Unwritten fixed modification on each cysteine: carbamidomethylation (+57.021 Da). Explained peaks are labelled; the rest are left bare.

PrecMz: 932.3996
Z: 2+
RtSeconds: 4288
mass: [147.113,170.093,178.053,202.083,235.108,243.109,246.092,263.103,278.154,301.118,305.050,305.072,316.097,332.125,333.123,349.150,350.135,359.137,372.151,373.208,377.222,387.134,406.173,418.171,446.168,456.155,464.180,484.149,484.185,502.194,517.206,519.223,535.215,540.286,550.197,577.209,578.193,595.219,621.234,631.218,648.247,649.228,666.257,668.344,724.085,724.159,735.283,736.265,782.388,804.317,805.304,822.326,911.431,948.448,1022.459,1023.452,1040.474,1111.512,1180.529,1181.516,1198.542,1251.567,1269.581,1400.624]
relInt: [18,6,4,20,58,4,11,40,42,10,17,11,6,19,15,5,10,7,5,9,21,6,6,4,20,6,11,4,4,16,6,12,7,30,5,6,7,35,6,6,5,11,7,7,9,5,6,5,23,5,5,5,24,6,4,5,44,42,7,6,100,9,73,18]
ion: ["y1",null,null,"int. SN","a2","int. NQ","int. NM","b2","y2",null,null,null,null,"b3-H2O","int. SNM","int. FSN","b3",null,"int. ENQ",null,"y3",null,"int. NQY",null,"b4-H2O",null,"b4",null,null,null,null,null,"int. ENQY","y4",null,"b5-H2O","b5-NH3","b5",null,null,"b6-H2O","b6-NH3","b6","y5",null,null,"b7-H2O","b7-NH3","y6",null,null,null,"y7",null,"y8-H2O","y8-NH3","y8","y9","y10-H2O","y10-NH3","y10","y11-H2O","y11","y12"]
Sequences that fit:
- DFSNMASAEENQYVMK [99%]
Modifications: none; Molecular formula: C78H118N20O29S2; Error: +1.7 ppm; Matched intensity: 81%; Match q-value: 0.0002; Species: Mus musculus

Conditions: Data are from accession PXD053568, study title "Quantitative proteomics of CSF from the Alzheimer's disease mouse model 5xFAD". The sample originates from Mus musculus. Experimental condition: material: cerebrospinal fluid. Digestion of the proteins employed trypsin. Instrument: Q Exactive HF; fragmentation: HCD.